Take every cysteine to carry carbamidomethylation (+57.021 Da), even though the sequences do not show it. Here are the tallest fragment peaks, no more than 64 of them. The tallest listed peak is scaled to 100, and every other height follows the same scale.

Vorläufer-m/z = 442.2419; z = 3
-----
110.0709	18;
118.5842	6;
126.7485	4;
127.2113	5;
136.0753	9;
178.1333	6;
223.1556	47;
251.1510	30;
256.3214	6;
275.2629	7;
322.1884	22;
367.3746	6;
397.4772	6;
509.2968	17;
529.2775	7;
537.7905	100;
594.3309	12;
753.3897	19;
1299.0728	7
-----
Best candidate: HLPAERVAEFR (90%)
Formula: C59H93N19O16
Precursor mass error: -0.7 ppm
Cleavages seen: 3 of 10
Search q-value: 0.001
From protein: Probable ATP-dependent RNA helicase DHX34 (DHX34, Q14147)
Taxon: Homo sapiens
Observed mass: 1323.704 Da
Residues whose order the peaks leave open: P3-E9, F10-R11
Annotation:
537.79: y9^2
223.16: a2
251.15: b2
322.19: y2
110.07: imm(H)
594.33: y10^2
529.28: y9-NH3^2

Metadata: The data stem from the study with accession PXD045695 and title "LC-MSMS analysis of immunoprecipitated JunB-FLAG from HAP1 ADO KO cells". Source species: Homo sapiens. Sample details: strain: HAP1; material: cells; genotype: ADO knockout, transfected with JUNB-FLAG plasmid; health: chronic myelogenous leukemia derived cell line; treatment: non-targeting control siRNA; dose: 25 nM siRNA; medium: IMDM; extract: JUNB-FLAG immunoprecipitation (Flag-Trap), Arg-C digest. Which instrument and fragmentation? Orbitrap Eclipse and HCD.